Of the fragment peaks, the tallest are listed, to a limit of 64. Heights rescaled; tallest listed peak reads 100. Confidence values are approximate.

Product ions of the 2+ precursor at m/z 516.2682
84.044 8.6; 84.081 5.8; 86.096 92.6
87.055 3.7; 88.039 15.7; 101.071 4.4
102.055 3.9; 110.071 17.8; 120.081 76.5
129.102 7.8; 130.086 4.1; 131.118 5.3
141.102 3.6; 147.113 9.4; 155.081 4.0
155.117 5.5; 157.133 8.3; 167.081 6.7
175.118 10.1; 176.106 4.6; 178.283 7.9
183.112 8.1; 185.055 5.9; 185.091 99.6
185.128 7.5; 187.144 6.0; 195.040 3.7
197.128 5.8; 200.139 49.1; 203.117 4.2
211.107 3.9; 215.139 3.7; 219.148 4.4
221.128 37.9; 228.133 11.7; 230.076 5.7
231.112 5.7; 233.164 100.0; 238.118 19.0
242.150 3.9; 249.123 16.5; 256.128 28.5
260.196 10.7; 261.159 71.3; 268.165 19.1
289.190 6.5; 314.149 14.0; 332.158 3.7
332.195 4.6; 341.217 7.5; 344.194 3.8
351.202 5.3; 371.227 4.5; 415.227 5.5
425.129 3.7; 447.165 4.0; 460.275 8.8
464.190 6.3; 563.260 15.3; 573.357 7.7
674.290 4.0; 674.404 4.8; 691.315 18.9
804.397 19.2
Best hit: NLLQVC(cam)ER, 0.80
Measured neutral mass: 1030.522 Da
Peak identities: 175.118 (y1), 464.190 (y3), 563.260 (y4), 691.315 (y5), 804.397 (y6), 228.133 (b2), 341.217 (b3), 447.165 (y3-NH3), 674.290 (y5-NH3), 211.107 (b2-NH3), 87.055 (a1), 200.139 (a2), 84.044 (imm(E-H2O)), 86.096 (imm(L/I)), 101.071 (imm(Q)), 102.055 (imm(E))

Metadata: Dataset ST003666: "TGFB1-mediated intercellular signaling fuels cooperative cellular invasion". Species: Homo sapiens. Experimental condition: material: conditioned medium; strain: leader subpopulation. Digestion was done with trypsin. MS/MS on Thermo Orbitrap Fusion Lumos Tribrid, fragmentation by HCD.